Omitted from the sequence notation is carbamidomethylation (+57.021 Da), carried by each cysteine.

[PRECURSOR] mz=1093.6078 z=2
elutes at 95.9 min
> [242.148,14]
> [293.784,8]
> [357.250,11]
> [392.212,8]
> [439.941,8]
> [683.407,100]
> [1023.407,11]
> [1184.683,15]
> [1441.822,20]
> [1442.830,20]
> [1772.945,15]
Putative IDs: {"LQTAMSLGTVTTSVLPQTPLK": "90%"}
Modifications: none; Formula: C96H168N24O31S; Backbone bonds with an ion: 5 of 20; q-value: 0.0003; From protein: Myosin-2 (MYO2, P19524); Protein positions: 1080-1100
Peak annotations: y_3 = 357.25, y_6 = 683.41, y_11 = 1184.68, y_14 = 1441.82, b_2 = 242.15, y_14 isotope = 1442.83

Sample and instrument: The sample under study is from Saccharomyces cerevisiae. Recorded for this sample: strain: S288c (ATCC 204508); material: tryptic digest of whole cells with spiked-in protein digests; spike-in mixture: sample 1. Protease: trypsin. The measurements used Q Exactive as the mass spectrometer and HCD for fragmentation.